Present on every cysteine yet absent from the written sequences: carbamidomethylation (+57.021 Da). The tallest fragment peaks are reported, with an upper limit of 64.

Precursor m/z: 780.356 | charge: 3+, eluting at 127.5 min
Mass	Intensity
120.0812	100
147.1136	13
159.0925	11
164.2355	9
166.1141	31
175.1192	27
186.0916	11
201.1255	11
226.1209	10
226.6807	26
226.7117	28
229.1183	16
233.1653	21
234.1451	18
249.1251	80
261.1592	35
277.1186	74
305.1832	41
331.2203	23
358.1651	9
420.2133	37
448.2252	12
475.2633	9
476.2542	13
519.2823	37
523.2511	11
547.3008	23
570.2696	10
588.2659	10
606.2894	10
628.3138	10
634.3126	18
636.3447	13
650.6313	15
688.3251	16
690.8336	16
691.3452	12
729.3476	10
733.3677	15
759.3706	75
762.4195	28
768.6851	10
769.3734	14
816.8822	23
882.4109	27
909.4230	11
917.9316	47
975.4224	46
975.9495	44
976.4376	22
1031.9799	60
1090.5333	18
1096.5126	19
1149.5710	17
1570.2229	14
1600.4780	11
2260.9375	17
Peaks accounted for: {"175.1192": "y1 +R", "331.2203": "y2 +R", "166.1141": "y2(2+)", "606.2894": "y4 +CD", "570.2696": "y9(2+)", "690.8336": "y11(2+) +LQ", "759.3706": "y12(2+) +H", "816.8822": "y13(2+) +D", "882.4109": "y14(2+) +M", "917.9316": "y15(2+) +A", "975.4224": "y16(2+) +D", "650.6313": "y16(3+)", "1031.9799": "y17(2+) +L", "688.3251": "y17(3+)", "1096.5126": "y18(2+) +E", "277.1186": "b2 +FE", "588.2659": "y4-18", "909.4230": "y15-17(2+)", "249.1251": "a2", "201.1255": "int. LD-28", "229.1183": "int. LD", "233.1653": "int. FI-28", "261.1592": "int. FI", "358.1651": "int. ELD", "476.2542": "int. LQSF", "120.0812": "imm F"}
Best hit: FELDAMDHLQSFIADCDRR
Estimated probability: 99%
Modifications: only the fixed ones; Theoretical neutral mass: 2338.0471 Da; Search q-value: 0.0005; Source protein: Putative RNA-binding protein Luc7-like 2 (LUC7L2, Q9Y383); Location: 82-100; Species: Homo sapiens; Precursor neutral mass: 2338.046 Da; Specificity: one end was not made by the enzyme; Residues the ladder does not order: L9-Q10, S11-D15, C16-D17

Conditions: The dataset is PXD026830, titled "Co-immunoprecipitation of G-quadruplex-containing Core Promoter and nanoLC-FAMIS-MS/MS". Species: Homo sapiens. Sample details: strain: HEK293T; material: nuclear extract; extract: pull-down with biotinylated G4-containing core promoter DNA; treatment: vehicle (DMSO). The protease used was trypsin. These are HCD spectra acquired on Orbitrap Exploris 480.